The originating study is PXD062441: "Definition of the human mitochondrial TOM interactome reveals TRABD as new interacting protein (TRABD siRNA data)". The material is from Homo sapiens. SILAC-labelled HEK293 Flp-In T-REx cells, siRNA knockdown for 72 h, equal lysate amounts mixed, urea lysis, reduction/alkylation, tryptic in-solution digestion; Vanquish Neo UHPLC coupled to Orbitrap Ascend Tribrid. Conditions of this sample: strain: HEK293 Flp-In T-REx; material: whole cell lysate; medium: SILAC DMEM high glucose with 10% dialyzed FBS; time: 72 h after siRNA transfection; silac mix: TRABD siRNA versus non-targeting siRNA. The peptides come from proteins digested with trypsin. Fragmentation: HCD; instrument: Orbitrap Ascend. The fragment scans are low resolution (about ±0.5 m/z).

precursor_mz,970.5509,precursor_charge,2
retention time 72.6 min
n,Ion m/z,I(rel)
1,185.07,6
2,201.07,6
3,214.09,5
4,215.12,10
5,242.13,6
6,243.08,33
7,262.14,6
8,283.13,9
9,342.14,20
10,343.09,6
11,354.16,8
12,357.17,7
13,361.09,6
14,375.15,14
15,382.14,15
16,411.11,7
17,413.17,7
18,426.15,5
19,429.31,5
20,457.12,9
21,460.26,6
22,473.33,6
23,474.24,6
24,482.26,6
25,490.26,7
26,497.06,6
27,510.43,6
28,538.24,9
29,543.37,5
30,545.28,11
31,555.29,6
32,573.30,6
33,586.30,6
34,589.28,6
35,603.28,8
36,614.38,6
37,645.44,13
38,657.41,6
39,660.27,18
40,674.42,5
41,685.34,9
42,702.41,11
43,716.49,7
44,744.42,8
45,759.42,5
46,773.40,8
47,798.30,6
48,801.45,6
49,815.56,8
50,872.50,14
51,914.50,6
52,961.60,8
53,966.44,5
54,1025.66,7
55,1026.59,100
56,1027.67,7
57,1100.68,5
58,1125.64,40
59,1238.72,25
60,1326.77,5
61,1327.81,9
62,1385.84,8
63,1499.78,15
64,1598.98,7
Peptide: IEVVNFLVPNAVYDIVK[Label:13C(6)15N(2)]
Confidence in the match: 99%
Molecular formula: C86[13C]6H146N18[15N]2O25
Mass error: -1.9 ppm
Intensity explained: 52%
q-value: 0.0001
Source protein: Erlin-2 (ERLIN2, O94905)
Residues: 89-105
Precursor neutral mass: 1939.087 Da
Stretches of unproven order: I1-E2, P9-A11, D14-K17
Peak identities:
- y9, 1026.59
- y10, 1125.64
- b2, 243.08
- y11, 1238.72
- b3, 342.14
- y13, 1499.78
- y5, 645.44
- b6, 702.41
- a2, 215.12
- b6-NH3, 685.34
- b5-NH3, 538.24
- y12, 1385.84
- y6, 744.42
- precursor-H2O++, 961.60
- y9 M+1, 1027.67
- y14, 1598.98
- b5, 555.29
- y4, 482.26
- b8, 914.50
- a6, 674.42